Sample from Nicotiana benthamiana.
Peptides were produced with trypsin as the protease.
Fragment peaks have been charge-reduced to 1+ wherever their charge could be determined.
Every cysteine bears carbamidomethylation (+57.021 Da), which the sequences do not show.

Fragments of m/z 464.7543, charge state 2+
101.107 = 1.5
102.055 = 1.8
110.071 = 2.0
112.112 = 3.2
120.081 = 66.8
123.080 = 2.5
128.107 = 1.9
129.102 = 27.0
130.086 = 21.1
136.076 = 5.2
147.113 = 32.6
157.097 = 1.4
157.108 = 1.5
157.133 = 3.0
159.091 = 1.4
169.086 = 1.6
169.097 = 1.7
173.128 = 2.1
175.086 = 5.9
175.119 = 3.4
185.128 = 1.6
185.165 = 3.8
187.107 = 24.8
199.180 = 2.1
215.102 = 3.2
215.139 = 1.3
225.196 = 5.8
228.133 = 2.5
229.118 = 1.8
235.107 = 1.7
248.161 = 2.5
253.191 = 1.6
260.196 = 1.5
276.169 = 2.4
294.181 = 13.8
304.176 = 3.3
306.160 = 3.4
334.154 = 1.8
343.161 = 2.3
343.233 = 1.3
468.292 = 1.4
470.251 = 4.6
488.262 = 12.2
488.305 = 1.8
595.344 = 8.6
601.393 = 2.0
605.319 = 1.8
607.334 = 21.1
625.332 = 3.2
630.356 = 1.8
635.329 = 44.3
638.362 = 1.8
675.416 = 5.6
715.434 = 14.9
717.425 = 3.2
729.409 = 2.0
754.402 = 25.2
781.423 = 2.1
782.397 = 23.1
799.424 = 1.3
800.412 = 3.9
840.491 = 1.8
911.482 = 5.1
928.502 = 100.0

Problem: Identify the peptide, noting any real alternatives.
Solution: RFPSFFK, very likely

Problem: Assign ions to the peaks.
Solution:
147.113,y1 +K
294.181,y2 +F
625.332,y5 +PSF
304.176,b2 +RF
488.262,b4 +PS
635.329,b5 +F
782.397,b6 +F
129.102,y1-18
130.086,y1-17
276.169,y2-18
470.251,b4-18
607.334,a5
754.402,a6
928.502,p
235.107,SF internal
101.107,immonium K
120.081,immonium F